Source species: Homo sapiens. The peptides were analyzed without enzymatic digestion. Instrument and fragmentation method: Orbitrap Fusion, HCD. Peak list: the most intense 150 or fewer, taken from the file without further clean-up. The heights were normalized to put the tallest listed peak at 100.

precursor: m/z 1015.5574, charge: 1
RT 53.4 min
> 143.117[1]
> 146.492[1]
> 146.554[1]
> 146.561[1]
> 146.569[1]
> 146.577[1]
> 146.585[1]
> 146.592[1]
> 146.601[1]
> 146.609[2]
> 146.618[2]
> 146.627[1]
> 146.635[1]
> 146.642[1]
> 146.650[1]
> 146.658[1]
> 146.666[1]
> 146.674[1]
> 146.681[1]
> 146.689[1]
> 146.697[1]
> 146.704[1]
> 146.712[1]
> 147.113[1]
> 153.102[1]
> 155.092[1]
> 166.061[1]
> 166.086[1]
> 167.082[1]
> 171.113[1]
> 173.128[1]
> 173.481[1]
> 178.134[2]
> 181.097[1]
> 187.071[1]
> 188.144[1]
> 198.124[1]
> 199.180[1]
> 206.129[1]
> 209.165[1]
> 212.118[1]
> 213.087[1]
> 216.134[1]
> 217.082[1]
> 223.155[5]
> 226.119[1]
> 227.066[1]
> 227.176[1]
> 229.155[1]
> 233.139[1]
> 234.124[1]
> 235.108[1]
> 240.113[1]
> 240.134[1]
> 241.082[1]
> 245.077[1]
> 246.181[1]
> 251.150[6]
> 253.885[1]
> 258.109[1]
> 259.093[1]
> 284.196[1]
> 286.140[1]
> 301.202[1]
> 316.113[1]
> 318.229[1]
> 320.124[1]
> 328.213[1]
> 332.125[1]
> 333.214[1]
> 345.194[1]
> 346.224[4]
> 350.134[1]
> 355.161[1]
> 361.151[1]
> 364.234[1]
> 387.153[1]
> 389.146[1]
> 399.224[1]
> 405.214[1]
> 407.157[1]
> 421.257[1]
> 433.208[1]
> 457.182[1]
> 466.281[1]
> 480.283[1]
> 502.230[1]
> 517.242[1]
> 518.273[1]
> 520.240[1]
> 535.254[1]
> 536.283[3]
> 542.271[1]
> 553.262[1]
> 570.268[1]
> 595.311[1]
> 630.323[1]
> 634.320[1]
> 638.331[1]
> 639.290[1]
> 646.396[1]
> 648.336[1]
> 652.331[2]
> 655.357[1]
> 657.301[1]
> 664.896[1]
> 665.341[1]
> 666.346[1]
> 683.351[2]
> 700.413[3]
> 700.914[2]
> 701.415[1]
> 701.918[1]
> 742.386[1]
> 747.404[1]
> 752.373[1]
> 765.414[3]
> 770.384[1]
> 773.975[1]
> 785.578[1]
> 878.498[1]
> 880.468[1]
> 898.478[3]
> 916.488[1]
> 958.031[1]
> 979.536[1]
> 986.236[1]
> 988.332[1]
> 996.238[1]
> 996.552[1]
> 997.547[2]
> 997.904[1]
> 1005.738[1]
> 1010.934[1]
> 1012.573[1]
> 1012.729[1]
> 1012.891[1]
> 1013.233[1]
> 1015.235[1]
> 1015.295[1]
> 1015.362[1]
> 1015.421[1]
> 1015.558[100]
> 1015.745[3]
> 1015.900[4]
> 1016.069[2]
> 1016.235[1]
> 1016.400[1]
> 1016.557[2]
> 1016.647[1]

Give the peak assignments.
143.117: internal IG-CO
171.113: internal IG
198.124: internal SK-H2O
199.180: internal LI-CO
216.134: internal SK
223.155: a2+
227.176: internal LI
235.108: internal FS
246.181: y2+
251.150: b2+
284.196: internal LIG
286.140: internal IGD
320.124: internal GDF
332.125: internal DFS-H2O
333.214: y3+
350.134: internal DFS
364.234: b3+
399.224: internal LIGD
407.157: internal GDFS
421.257: b4+
433.208: internal IGDF
480.283: y4+
518.273: b5-H2O+
536.283: b5+
595.311: y5+
634.320: y6-H2O+
652.331: y6+
655.357: a6+
665.341: b6-H2O+
683.351: b6+
742.386: a7+
747.404: y7-H2O+
752.373: b7-H2O+
765.414: y7+
770.384: b7+
878.498: y8+
880.468: b8-H2O+
898.478: b8+
997.547: prec-H2O+
1015.558: prec+

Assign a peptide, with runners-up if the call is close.
1. HLIGDFSKV: confident, 99%

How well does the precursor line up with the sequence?
Computed m/z 1015.5571, giving +0.3 ppm error.